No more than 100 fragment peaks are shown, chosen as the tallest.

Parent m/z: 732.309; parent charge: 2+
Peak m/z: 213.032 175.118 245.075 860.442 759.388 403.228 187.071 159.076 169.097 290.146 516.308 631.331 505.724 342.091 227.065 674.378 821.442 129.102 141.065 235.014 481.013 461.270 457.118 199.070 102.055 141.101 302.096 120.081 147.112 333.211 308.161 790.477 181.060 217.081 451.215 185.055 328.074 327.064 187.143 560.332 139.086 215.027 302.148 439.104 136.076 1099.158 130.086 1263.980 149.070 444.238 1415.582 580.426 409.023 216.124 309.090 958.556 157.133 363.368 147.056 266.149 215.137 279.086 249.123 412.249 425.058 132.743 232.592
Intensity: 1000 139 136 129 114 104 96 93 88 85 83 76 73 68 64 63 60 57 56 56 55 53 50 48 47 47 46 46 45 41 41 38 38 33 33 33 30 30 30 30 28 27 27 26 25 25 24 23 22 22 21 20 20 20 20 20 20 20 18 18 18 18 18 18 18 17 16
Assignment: EDDDETQDIIDR
Confidence: 0.99
Elemental formula: C57H90N16O29
Bonds covered: 8 of 11
Ions assigned:
* 102.06 = a1+
* 175.12 = y1+
* 217.08 = a2+
* 227.07 = b2-H2O+
* 245.08 = b2+
* 290.15 = y2+
* 342.09 = b3-H2O+
* 403.23 = y3+
* 457.12 = b4-H2O+
* 516.31 = y4+
* 631.33 = y5+
* 759.39 = y6+
* 860.44 = y7+

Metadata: The sample under study is from Saccharomycopsis capsularis. The study asks whether the tRNA-Leu(CAG) gene retained in Saccharomycopsis yeasts is used in translation, which would give Leu at CUG codons instead of the usual Ser. This dataset holds proteomes of sporulating Saccharomycopsis capsularis strain CBS7262 cells, analysed as fractionated peptides or whole cell lysate, to check the amino acid decoded at CUG sites. Sample details: strain: CBS7262; material: cells; treatment: sporulation conditions; medium: YM agar; time: 24 days at 25°C. The peptides come from proteins digested with trypsin. MS instrument: Q Exactive. Note that fragments of known charge are reported as if singly charged.